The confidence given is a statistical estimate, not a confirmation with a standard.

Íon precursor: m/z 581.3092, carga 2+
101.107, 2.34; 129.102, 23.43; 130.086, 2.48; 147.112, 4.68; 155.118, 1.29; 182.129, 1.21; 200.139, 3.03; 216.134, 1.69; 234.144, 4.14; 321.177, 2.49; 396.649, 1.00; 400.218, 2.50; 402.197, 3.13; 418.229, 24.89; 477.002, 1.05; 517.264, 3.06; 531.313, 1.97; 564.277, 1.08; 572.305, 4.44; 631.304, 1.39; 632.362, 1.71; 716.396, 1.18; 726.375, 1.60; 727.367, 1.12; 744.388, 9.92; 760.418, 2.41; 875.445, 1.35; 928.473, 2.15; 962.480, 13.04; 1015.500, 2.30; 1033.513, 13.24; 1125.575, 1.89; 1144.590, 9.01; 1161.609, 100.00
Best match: KASDQTLPSSK
Confidence: 99%
Modified residues: none; Formula: C48H84N14O19; Calculated monoisotopic mass: 1160.6037 Da; Cleavages seen: 10 of 10; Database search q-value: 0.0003; Measured neutral mass: 1160.604 Da
Fragment matches: 101.107 is a1, 129.102 is y1-H2O, 130.086 is y1-NH3, 147.112 is y1, 182.129 is b2-H2O, 200.139 is b2, 216.134 is y2-H2O, 234.144 is y2, 321.177 is y3, 400.218 is y4-H2O, 402.197 is b4, 418.229 is y4, 517.264 is y10++, 531.313 is y5, 572.305 is p-H2O++, 631.304 is b6, 632.362 is y6, 716.396 is a7, 726.375 is b7-H2O, 727.367 is b7-NH3, 744.388 is b7, 760.418 is y7, 875.445 is y8, 928.473 is b9, 962.480 is y9, 1015.500 is b10, 1033.513 is y10, 1161.609 is p

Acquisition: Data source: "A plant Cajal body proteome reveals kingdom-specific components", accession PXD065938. The sample was sourced from Nicotiana benthamiana. Sample details: material: leaf nuclear fractions and isolated Cajal bodies; extract: fluorescence-activated sorted nuclei and particles, crosslink reversed; method: label-free, Orbitrap Exploris 480, top20 HCD; pooled peak list. The peptides come from proteins digested with trypsin. These are deconvoluted peaks, so an ion of higher charge, the precursor included, can appear at its 1+ m/z.